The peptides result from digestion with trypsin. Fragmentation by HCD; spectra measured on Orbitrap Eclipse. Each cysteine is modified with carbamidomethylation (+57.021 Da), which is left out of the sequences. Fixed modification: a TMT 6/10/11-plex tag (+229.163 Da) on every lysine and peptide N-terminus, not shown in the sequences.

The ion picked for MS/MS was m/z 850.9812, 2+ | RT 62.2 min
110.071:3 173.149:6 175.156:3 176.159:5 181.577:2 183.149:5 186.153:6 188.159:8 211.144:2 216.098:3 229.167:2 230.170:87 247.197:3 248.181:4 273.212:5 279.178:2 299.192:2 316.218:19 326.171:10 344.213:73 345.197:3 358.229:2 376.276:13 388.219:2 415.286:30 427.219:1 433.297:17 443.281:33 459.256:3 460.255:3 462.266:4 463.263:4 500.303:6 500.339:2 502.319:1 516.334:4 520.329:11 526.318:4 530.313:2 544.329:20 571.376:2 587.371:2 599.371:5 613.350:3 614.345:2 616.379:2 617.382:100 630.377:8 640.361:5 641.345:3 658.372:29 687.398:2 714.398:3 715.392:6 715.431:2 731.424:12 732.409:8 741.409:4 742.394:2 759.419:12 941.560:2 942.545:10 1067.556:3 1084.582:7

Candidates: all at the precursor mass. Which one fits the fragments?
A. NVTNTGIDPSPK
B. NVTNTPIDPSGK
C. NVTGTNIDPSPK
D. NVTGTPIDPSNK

Selected: B, NVTNTPIDPSGK.

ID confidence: 0.99
Peaks accounted for: 617.382 is y4, 230.170 is whole tag, 344.213 is b1, 443.281 is b2, 415.286 is a2, 658.372 is b4, 544.329 is b3, 316.218 is a1, 433.297 is y2, 376.276 is y1, 759.419 is b5, 731.424 is a5, 520.329 is y3, 942.545 is y7, 326.171 is int PID, 732.409 is y5, 630.377 is a4, 1084.582 is b8, 599.371 is y4-H2O, 640.361 is b4-H2O, 183.149 is int PI-CO, 526.318 is b3-H2O, 741.409 is b5-H2O, 463.263 is y7-NH3++, 516.334 is a3, 714.398 is y5-H2O, 216.098 is int TN, 1067.556 is b8-NH3, 641.345 is b4-NH3, 742.394 is b5-NH3, 211.144 is int PI, 427.219 is int TPID, 502.319 is y3-H2O